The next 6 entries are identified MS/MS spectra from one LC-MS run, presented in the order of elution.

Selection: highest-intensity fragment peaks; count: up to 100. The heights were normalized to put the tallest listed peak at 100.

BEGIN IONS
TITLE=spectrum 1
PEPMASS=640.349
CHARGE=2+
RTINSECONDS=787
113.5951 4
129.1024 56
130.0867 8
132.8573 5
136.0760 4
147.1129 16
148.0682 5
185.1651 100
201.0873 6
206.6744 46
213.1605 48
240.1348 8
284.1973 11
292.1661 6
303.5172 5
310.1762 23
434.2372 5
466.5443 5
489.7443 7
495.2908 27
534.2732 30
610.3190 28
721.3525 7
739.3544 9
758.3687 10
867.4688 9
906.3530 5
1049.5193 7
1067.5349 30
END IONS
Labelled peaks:
y1: 147.1129
y2: 310.1762
y4: 495.2908
y5: 610.3190
y6: 739.3544
y7: 867.4688
y7²⁺: 434.2372
y9: 1067.5349
y9²⁺: 534.2732
b2: 213.1605
b3: 284.1973
y1-H2O: 129.1024
y1-NH3: 130.0867
y2-H2O: 292.1661
y6-H2O: 721.3525
y8-H2O²⁺: 489.7443
y9-H2O: 1049.5193
a2: 185.1651
internal AE: 201.0873
imm. Y: 136.0760
Ranking:
1. LVAEKEDGKYK [99%]

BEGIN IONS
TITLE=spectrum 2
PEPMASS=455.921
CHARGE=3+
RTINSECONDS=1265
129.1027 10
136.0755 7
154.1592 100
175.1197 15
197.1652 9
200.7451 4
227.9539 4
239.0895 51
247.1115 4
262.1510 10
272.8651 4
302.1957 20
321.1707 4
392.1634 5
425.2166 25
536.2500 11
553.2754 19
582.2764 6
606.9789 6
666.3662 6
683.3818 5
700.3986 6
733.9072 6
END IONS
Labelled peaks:
y1: 175.1197
y2: 262.1510
y3: 425.2166
y4: 553.2754
y5: 666.3662
b7: 700.3986
y4-NH3: 536.2500
b7-NH3: 683.3818
imm. Y: 136.0755
Ranking:
1. KILSSGNIQYSR [90%]

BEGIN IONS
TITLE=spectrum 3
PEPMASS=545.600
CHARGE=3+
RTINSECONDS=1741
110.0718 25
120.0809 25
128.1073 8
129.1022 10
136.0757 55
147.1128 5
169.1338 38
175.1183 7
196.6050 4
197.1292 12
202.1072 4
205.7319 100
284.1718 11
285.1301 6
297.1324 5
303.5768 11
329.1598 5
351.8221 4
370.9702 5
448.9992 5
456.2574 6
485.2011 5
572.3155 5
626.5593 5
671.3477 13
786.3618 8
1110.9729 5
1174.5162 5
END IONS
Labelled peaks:
y1: 147.1128
y2: 284.1718
y4: 456.2574
y6: 671.3477
y1-H2O: 129.1022
imm. H: 110.0718
imm. F: 120.0809
imm. Y: 136.0757
Ranking:
1. IPVFDNYDTNTAHK [90%]

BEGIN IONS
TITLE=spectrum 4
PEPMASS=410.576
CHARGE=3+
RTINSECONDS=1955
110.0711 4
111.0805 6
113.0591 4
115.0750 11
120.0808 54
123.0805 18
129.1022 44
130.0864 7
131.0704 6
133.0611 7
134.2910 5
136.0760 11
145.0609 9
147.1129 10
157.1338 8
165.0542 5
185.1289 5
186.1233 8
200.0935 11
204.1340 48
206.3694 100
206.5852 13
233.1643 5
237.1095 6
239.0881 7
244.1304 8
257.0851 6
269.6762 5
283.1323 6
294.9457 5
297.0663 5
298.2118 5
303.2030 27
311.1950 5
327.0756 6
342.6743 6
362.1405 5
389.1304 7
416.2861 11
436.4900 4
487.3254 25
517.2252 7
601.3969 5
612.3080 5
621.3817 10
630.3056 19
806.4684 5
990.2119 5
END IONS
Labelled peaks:
y1: 147.1129
y2: 204.1340
y3: 303.2030
y4: 416.2861
y5: 487.3254
b2: 145.0609
b4: 389.1304
b5: 517.2252
b6: 630.3056
y1-H2O: 129.1022
y1-NH3: 130.0864
y2-H2O: 186.1233
internal IIA: 298.2118
Ranking:
1. SGEDKIIALVGK [99%]

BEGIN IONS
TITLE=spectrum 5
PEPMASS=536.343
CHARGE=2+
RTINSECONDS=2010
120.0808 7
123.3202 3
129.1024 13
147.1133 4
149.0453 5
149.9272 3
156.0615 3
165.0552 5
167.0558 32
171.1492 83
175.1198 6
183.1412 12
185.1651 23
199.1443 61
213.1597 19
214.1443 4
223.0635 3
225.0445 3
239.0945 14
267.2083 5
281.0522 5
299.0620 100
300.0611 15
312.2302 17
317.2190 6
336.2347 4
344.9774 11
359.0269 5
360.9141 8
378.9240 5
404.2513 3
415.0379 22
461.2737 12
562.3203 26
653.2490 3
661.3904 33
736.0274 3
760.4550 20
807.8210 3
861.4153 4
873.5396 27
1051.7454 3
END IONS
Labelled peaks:
y1: 147.1133
y3: 317.2190
y4: 404.2513
y5: 461.2737
y6: 562.3203
y7: 661.3904
y8: 760.4550
y9: 873.5396
b2: 199.1443
b3: 312.2302
y1-H2O: 129.1024
a2: 171.1492
internal VL-CO: 185.1651
internal VL: 213.1597
Ranking:
1. VVLVVTGSGLK [99%]

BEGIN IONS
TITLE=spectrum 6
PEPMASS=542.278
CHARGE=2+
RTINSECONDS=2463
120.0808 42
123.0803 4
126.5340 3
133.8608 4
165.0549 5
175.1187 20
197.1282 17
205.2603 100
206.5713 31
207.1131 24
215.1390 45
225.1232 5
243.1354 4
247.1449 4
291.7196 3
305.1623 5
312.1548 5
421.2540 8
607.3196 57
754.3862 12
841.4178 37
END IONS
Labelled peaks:
y1: 175.1187
y3: 421.2540
y5: 607.3196
y6: 754.3862
y7: 841.4178
b2: 243.1354
y2-NH3: 305.1623
b2-H2O: 225.1232
b3-H2O: 312.1548
a2: 215.1390
internal VF: 247.1449
imm. F: 120.0808
Ranking:
1. ELSFGEVFR [99%]

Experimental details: Source organism: Pyrococcus furiosus. Sample conditions: strain: HisOnly; material: His-tag affinity eluate from cell lysate; genotype: plasmid expressing 6xHis-tag only; treatment: pulldown bait: His-tag only (control); time: 12 hours growth; medium: half-strength SME with yeast extract, peptone, pyruvate; setting: 95 °C, anaerobic. Digestion: trypsin. Data were collected on Q Exactive HF.